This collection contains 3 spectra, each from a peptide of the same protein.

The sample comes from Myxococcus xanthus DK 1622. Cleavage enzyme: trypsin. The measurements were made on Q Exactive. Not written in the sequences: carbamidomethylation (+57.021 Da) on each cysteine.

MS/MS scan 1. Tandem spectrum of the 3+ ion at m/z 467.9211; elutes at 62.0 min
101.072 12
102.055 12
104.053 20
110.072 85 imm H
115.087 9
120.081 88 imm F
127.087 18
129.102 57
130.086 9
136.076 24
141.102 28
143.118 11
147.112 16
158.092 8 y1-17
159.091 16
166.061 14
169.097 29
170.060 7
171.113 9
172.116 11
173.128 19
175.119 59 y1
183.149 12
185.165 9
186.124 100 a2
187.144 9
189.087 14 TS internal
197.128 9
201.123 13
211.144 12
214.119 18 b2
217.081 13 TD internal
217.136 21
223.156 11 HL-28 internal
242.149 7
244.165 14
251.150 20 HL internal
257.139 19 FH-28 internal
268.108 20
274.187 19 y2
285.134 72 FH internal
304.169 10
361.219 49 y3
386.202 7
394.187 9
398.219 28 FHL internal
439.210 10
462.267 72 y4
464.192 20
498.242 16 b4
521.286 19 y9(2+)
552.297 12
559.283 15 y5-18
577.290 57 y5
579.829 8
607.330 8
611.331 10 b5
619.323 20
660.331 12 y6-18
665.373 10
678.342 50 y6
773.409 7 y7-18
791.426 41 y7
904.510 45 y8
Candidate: NVFHLLTDTSVR (prob. 0.99)

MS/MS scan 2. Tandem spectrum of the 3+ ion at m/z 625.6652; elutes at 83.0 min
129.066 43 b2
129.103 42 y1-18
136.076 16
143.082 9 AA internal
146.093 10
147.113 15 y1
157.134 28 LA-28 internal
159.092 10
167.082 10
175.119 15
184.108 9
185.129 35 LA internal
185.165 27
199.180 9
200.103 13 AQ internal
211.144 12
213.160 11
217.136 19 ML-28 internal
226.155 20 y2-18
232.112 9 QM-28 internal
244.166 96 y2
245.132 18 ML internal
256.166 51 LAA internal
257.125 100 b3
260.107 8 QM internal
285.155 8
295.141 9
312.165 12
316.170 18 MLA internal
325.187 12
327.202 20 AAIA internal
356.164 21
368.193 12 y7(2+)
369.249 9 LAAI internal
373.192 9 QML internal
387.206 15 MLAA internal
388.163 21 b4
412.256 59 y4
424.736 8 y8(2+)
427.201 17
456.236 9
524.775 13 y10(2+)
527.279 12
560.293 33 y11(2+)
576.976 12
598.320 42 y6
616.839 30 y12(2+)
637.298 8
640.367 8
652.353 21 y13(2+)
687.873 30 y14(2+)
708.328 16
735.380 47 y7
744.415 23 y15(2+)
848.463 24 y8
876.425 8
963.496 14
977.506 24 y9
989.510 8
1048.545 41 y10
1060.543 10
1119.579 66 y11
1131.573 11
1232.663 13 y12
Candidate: GAQMLAAIAAELHGEPAPK (prob. 0.99)

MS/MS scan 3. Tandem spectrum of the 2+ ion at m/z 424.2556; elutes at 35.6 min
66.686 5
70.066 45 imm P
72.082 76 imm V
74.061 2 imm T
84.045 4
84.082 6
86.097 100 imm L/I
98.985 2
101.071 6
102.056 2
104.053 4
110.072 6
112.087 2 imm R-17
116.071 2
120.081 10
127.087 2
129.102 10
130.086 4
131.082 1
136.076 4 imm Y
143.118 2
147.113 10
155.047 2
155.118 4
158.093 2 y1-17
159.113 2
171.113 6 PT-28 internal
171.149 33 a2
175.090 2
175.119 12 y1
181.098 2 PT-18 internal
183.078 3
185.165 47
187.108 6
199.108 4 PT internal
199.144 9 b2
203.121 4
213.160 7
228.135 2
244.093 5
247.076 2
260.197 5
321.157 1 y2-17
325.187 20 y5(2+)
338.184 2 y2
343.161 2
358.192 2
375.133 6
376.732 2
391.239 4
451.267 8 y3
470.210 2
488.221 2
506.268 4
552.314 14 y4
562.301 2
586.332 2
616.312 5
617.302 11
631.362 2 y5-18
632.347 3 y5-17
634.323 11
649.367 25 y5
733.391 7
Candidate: VVPTLYR (prob. 0.99)
Likely interfering peptide: LVQDMLK [z=2] - y1 (147.113) | b2 (213.160) | y2 (260.197) | y3 (391.239) | y4 (506.268) | y5 (634.323) | y6 (733.391)

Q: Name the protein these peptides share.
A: Sporulation initiation inhibitor protein (MXAN_5815, Q1D071).

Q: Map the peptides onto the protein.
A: NVFHLLTDTSVR (66-77), VVPTLYR (191-197), GAQMLAAIAAELHGEPAPK (247-265).

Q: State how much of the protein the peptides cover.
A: 38 of its 273 residues (14%).